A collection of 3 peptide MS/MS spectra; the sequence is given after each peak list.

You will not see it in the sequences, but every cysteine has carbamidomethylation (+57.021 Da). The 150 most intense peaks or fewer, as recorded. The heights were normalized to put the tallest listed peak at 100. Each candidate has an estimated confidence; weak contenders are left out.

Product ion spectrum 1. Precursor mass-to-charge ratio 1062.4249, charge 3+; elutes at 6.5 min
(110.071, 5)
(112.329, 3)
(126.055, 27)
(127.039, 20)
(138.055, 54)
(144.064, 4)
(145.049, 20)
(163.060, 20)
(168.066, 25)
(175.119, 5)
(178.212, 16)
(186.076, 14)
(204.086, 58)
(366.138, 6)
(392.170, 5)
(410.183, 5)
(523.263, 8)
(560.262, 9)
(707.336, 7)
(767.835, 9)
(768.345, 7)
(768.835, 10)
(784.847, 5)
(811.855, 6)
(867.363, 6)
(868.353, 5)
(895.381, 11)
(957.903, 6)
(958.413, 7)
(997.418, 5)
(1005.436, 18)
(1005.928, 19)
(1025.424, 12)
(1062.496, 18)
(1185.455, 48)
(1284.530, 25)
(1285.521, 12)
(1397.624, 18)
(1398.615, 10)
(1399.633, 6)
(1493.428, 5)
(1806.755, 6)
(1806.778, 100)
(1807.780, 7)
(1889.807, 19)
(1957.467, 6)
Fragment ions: y1+ +R 175.119, y5+ 560.262, y6+ +F 707.336, y7+ +C 867.363, y9+ +SA 1025.424, y10+ +C 1185.455, y11+ +V 1284.530, y12+ +L 1397.624, y13++ +H 767.835, b4+ 410.183, b5+ +L 523.263, b4-H2O+ 392.170, HexNAc fragment 138.055, HexNAc fragment 144.064, HexNAc-2H2O 168.066, HexNAc-H2O 186.076, HexNAc 204.086, HexHexNAc 366.138, Y1++ 1005.436, Y0+ 1806.778, imm H 110.071, y12+ isotope 1398.615, Y0+ isotope 1807.780
Best hit: N(HexNAc2Hex6)ASHLVCSACFGPCAR
Assignment confidence: fairly high, 90%
Formula: C125H201N27O63S3
Precursor mass error: +0.4 ppm

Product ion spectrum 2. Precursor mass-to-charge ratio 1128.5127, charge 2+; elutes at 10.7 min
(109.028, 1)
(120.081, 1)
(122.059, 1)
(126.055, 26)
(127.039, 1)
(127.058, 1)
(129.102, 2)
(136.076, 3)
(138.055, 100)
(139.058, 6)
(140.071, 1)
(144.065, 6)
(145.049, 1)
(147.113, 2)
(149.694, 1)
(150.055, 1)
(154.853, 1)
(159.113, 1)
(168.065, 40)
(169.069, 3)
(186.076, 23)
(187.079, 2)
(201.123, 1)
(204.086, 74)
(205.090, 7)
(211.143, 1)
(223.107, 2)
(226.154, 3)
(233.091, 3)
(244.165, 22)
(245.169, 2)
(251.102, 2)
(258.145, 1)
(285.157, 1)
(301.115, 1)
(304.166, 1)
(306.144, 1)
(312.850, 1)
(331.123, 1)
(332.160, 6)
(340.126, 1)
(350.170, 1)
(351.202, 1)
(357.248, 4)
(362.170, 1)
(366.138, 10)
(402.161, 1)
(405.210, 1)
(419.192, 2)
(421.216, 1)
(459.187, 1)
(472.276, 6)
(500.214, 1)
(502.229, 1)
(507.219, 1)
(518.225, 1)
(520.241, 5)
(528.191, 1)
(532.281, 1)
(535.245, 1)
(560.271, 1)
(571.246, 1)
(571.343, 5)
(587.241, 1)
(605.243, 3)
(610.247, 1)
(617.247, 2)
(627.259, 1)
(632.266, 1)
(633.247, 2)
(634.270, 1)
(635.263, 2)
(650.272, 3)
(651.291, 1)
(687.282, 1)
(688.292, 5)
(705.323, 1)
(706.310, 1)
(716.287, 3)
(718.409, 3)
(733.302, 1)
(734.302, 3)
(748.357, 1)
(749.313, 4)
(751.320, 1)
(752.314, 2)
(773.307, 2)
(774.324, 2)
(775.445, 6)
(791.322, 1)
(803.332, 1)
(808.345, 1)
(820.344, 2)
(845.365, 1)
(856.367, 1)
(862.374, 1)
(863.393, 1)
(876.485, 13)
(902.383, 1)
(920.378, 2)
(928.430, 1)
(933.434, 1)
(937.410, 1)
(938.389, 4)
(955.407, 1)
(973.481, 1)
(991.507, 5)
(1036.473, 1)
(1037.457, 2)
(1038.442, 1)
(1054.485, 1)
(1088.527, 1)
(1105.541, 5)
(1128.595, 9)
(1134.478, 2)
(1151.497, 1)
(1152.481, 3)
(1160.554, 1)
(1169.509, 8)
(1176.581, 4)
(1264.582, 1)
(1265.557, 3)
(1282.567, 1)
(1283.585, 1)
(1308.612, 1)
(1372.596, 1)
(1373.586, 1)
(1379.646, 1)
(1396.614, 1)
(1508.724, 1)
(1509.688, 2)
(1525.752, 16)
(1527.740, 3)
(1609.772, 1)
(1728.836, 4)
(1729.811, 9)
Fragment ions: y1+ +K 147.113, y2+ +P 244.165, y3+ +I 357.248, y4+ +D 472.276, y5+ +V 571.343, y6+ +F 718.409, y7+ +G 775.445, y8+ +T 876.485, y9+ +D 991.507, y10+ +N 1105.541, y11+ +A 1176.581, b2+ +YS 251.102, b3+ +V 350.170, b5+ +AN 535.245, b6+ +D 650.272, b7+ +T 751.320, b8+ +G 808.345, b9+ +F 955.407, b11+ +VD 1169.509, y1-H2O+ 129.102, y2-H2O+ 226.154, b2-H2O+ 233.091, b3-H2O+ 332.160, b6-H2O+ 632.266, b6-NH3+ 633.247, b7-H2O+ 733.302, b7-NH3+ 734.302, b8-NH3+ 791.322, b9-NH3+ 938.389, b10-H2O+ 1036.473, b10-NH3+ 1037.457, b11-NH3+ 1152.481, b12-H2O+ 1264.582, b12-NH3+ 1265.557, a2+ 223.107, HexNAc fragment 138.055, HexNAc fragment 144.065, HexNAc-2H2O 168.065, HexNAc-H2O 186.076, HexNAc 204.086, HexHexNAc 366.138, Y0+ 1525.752, Y1+ 1728.836, internal IP 211.143, internal SVA 258.145, internal VAN 285.157, internal AND 301.115, internal GFV 304.166, internal TGF 306.144, internal NDT 331.123, internal FVD 362.170, internal ANDT 402.161, internal TGFV 405.210, internal GFVD 419.192, imm Y 136.076, HexNAc fragment isotope 139.058, HexNAc-2H2O isotope 169.069, HexNAc-H2O isotope 187.079, HexNAc isotope 205.090, y2+ isotope 245.169
Best hit: YSVAN(HexNAc2Hex2)DTGFVDIPK
Assignment confidence: fairly high, 90%
Formula: C97H150N18O43
Precursor mass error: +0.2 ppm

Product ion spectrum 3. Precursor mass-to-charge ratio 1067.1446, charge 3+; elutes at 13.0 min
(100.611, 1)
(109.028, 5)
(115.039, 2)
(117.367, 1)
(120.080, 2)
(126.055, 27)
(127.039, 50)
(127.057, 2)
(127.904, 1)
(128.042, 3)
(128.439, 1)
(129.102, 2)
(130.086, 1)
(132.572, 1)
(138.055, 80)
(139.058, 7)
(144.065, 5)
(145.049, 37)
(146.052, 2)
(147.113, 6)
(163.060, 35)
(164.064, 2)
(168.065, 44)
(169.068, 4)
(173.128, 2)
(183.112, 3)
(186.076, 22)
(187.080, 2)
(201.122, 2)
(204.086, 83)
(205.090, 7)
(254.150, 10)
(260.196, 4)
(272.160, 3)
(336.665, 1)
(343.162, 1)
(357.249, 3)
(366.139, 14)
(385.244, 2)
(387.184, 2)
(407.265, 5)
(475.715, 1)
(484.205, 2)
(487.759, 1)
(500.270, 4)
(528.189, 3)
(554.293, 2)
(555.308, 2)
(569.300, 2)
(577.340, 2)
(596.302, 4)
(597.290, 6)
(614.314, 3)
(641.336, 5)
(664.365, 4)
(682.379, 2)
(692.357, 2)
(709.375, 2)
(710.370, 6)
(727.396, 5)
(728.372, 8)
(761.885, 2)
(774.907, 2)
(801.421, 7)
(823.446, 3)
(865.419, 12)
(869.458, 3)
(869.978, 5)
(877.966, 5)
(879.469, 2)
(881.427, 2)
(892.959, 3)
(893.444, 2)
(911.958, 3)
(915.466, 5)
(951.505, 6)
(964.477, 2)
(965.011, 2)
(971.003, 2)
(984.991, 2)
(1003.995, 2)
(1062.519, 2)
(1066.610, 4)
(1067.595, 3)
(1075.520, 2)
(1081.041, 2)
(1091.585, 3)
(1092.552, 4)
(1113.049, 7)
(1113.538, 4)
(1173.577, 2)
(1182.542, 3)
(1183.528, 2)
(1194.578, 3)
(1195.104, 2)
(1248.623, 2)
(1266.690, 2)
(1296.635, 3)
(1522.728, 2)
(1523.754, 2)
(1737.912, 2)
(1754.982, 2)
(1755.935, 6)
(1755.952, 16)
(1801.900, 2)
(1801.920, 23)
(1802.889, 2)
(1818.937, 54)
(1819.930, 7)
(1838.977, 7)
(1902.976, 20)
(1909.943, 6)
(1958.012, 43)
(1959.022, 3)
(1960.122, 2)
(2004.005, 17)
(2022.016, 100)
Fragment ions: y1+ +K 147.113, y2+ +L 260.196, y3+ +F 407.265, y4+ +M(ox) 554.293, y5+ +S 641.336, y6+ +S 728.372, y7+ +H 865.419, y9+ +LN 1092.552, b2+ +LS 201.122, b3+ +A 272.160, b4+ +L 385.244, b5+ +D 500.270, b6+ +N 614.314, b7+ +L 727.396, b10+ +LNH 1091.585, y1-H2O+ 129.102, y1-NH3+ 130.086, y6-CH4SO+ 664.365, y7-CH4SO+ 801.421, y8-CH4SO+ 915.466, y9-NH3+ 1075.520, b2-H2O+ 183.112, b3-H2O+ 254.150, b6-H2O+ 596.302, b6-NH3+ 597.290, b7-NH3+ 710.370, b8-NH3+ 823.446, b12-NH3+ 1248.623, a2+ 173.128, a4+ 357.249, HexNAc fragment 138.055, HexNAc fragment 144.065, HexNAc-2H2O 168.065, HexNAc-H2O 186.076, HexNAc 204.086, HexHexNAc 366.139, Hex2HexNAc 528.189, Y2++ 1113.049, Y0+ 1818.937, Y1+ 2022.016, internal LDN 343.162, internal SALD 387.184, imm F 120.080, HexNAc fragment isotope 139.058, HexNAc-2H2O isotope 169.068, HexNAc-H2O isotope 187.080, HexNAc isotope 205.090, Y0+ isotope 1819.930
Best hit: LSALDNLLN(HexNAc2Hex6)HSSM(ox)FLK selected as M+2
Assignment confidence: fairly high, 90%
Formula: C132H217N23O65S

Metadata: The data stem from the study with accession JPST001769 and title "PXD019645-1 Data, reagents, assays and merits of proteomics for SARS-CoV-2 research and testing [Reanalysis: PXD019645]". Digestion protease: trypsin. Mass spectrometer used: Orbitrap Fusion Lumos.